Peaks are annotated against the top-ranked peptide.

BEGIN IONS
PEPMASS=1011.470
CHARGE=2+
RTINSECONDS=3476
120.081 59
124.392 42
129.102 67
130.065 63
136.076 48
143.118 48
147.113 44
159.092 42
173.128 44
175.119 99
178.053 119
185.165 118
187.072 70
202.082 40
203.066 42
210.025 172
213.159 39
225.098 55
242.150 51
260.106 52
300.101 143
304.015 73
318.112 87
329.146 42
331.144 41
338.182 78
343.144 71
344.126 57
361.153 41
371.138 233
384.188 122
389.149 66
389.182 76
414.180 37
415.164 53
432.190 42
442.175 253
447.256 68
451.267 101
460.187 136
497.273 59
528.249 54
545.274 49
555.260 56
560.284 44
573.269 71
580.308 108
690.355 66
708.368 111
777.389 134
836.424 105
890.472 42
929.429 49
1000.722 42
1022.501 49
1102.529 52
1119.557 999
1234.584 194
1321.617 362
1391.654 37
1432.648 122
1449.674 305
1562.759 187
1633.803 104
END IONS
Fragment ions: y1 +R at 175.119 | y2 +Y at 338.182 | y3 +L at 451.267 | y4 +E at 580.308 | y5 +Q at 708.368 | y6 +Q at 836.424 | y7 +W at 1022.501 | y8 +P at 1119.557 | y8++ at 560.284 | y9 +D at 1234.584 | y10 +S at 1321.617 | y11 +Q at 1449.674 | y12 +L at 1562.759 | y13 +A at 1633.803 | b2 +EG at 187.072 | b3 +M at 318.112 | b4 +A at 389.149 | b5 +A at 460.187 | b6 +L at 573.269 | y5-H2O at 690.355 | y8-NH3 at 1102.529 | y11-NH3 at 1432.648 | b3-H2O at 300.101 | b4-H2O at 371.138 | b5-H2O at 442.175 | b6-H2O at 555.260 | a4 at 361.153 | a5 at 432.190 | a6 at 545.274 | int SD at 203.066 | int LQ at 242.150 | int GMA at 260.106 | int GMAA at 331.144 | Imm-Y at 136.076 | Imm-W at 159.092
Best hit: EGMAALQSDPWQQELYR
Certainty: 99%
Mods: none; Intensity explained: 71%; Bonds covered: 15 of 16; Protein match: Very long-chain specific acyl-CoA dehydrogenase, mitochondrial (ACADVL, P49748); Protein's organism: Homo sapiens; Neutral mass: 2020.925 Da

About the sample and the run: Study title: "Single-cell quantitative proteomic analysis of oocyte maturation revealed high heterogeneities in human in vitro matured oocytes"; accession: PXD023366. Sample origin: Homo sapiens. The sample: material: oocyte (single cell); time: metaphase II; treatment: in vitro maturation. Proteins were proteolysed with trypsin. Peptides were fragmented with HCD and the spectra were recorded on Q Exactive HF.